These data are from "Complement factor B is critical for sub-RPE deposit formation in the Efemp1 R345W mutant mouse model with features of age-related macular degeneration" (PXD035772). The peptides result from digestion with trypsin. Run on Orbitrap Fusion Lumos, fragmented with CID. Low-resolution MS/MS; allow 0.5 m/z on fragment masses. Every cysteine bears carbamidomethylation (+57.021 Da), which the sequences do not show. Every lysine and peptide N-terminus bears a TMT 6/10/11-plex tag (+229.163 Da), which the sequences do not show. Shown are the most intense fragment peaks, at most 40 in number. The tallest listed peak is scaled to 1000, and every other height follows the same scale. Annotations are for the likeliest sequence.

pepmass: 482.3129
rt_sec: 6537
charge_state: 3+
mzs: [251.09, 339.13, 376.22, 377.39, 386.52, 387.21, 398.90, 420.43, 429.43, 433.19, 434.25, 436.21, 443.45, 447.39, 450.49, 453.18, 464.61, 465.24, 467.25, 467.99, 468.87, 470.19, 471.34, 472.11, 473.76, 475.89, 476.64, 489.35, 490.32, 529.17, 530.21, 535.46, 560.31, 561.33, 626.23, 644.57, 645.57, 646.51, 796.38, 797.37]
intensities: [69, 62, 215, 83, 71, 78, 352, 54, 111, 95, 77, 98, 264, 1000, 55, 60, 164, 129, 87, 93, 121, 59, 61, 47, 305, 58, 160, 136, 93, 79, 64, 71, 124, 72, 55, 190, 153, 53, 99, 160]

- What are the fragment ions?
  251.09 -> b2++, 376.22 -> y1, 443.45 -> b6++, 471.34 -> y2-H2O, 476.64 -> prec-H2O+++, 489.35 -> y2, 535.46 -> b8++, 560.31 -> y3

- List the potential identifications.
  RDAISLAIK
Match probability: 98%

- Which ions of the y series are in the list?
  y1, y2 and y3.

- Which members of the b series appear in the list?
  b2, b6 and b8.

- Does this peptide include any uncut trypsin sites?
  n = 1; after R1.

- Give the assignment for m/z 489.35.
  Ion y2 is the peak at m/z 489.35: the last 2 residues (IK), charge 1+.